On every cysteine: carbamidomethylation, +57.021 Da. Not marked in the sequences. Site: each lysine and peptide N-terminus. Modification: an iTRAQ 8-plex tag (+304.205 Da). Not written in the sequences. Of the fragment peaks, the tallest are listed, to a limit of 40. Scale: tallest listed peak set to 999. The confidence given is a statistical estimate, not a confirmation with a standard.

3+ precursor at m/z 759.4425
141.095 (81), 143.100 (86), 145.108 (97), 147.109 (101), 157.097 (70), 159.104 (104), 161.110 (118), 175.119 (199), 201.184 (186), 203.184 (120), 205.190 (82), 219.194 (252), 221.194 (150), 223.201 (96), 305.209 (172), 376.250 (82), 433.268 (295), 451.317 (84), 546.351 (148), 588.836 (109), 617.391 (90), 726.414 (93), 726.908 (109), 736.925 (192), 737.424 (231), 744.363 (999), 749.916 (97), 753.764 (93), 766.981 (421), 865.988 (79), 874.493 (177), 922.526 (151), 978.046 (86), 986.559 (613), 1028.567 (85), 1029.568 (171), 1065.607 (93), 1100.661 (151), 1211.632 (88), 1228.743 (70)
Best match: QIAQELLKPGGSEAAR (prob. 0.90)
Modifications: only the fixed ones | Monoisotopic mass: 2275.3110 Da | Intensity explained: 43% | Bonds covered: 7 of 15 | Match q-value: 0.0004 | Protein match: Band 7 domain-containing protein (PTTT1_LOCUS1349, A0A8J9SD25) | Location: 290-305 | Protein's organism: Phaeodactylum tricornutum | Observed mass: 2275.306 Da | Order not shown by the fragments: Q4-E5, P9-A15
Peak labels: 175.12 y1; 433.27 b1; 546.35 b2; 588.84 y9^2; 617.39 b3; 744.36 y8; 753.76 precursor-17^3; 766.98 b8^2; 865.99 y14^2; 874.49 b5; 922.53 y15^2; 1100.66 b7

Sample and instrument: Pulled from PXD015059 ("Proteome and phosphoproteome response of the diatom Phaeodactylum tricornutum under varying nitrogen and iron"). Sampled organism(s): Phaeodactylum tricornutum. Conditions of this sample: material: cells. Proteolytic enzyme: trypsin. Measurements were performed with LTQ Orbitrap Velos as the instrument.